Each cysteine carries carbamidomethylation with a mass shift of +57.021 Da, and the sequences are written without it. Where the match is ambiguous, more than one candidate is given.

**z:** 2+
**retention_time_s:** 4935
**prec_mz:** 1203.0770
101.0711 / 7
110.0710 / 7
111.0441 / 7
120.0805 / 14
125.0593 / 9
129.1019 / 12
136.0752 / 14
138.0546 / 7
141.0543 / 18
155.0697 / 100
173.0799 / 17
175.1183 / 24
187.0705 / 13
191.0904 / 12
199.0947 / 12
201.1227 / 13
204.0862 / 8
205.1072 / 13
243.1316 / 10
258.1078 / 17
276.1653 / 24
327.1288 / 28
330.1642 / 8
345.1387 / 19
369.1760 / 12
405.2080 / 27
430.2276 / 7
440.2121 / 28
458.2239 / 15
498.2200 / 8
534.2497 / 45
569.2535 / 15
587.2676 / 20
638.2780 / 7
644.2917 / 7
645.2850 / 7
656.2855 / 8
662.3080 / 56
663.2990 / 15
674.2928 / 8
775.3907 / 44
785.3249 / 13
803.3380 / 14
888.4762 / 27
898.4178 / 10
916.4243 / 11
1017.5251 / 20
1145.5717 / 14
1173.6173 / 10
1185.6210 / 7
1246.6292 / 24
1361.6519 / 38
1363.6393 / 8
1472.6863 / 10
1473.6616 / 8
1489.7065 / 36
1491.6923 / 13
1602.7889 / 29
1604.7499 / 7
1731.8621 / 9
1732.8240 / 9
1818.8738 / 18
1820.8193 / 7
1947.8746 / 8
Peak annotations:
ion	m/z
Imm-Q	101.0711
y_1	175.1183
b_2	187.0705
int. SL	201.1227
int. LE	243.1316
b_3	258.1078
y_2	276.1653
b_4-H2O	327.1288
int. SLE	330.1642
b_4	345.1387
y_3	405.2080
a_5	430.2276
b_5-H2O	440.2121
b_5	458.2239
y_4	534.2497
b_6-H2O	569.2535
b_6	587.2676
y_5-H2O	644.2917
y_5-NH3	645.2850
b_7-H2O	656.2855
y_5	662.3080
b_7	674.2928
y_6	775.3907
b_8-H2O	785.3249
b_8	803.3380
y_7	888.4762
b_9-H2O	898.4178
b_9	916.4243
y_8	1017.5251
y_9	1145.5717
y_10	1246.6292
y_11	1361.6519
y_12-NH3	1472.6863
y_12	1489.7065
y_13	1602.7889
y_15	1818.8738
Best match: DAASLESQ(deam)LQDTQELLQEETR
ID confidence: 0.99
Lower-ranked matches: none found
Molecular formula: C98H161N27O43
Theoretical neutral mass: 2404.1242 Da
Share of listed intensity explained: 65%
Cleavages seen: 19 of 20
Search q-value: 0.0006
Protein: Myosin-10 (MYH10, P35580)
Organism: Homo sapiens

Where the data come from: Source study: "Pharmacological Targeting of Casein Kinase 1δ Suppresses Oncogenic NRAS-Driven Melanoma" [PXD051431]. In terms of species, the sample is from Homo sapiens. Recorded for this sample: material: cells; treatment: bait: FLAG-S-USP46; extract: tandem affinity purification (anti-FLAG then S-protein). The peptides result from digestion with trypsin. Note that the data were acquired on Q Exactive with HCD fragmentation.